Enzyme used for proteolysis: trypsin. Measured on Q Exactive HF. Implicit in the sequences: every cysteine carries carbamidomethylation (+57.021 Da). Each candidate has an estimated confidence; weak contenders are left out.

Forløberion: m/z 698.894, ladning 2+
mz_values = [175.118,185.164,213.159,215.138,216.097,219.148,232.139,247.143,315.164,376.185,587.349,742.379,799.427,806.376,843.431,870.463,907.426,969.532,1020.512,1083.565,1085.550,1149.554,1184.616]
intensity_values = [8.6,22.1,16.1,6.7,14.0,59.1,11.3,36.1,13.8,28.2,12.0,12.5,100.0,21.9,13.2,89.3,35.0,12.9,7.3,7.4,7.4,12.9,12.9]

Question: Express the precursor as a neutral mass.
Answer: The value is 1395.773 Da, the product of (m/z − 1.00728) and 2.

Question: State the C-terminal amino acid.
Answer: R, arginine.

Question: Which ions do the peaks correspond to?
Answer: 175.118: y(1) | 587.349: y(5) | 799.427: y(7) | 870.463: y(8) | 969.532: y(9) | 1083.565: y(10) | 1184.616: y(11) | 213.159: b(2) | 185.164: a(2) | 215.138: int LT | 216.097: int TN | 315.164: int TNV

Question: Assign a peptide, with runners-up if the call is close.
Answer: VLTNVAPDAEIVR
Estimated confidence: very high, 99%

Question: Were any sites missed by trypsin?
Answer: No, none.

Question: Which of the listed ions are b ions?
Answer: b2.

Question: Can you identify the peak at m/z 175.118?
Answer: That peak, m/z 175.118, is y(1): the last residue (R), charge 1+.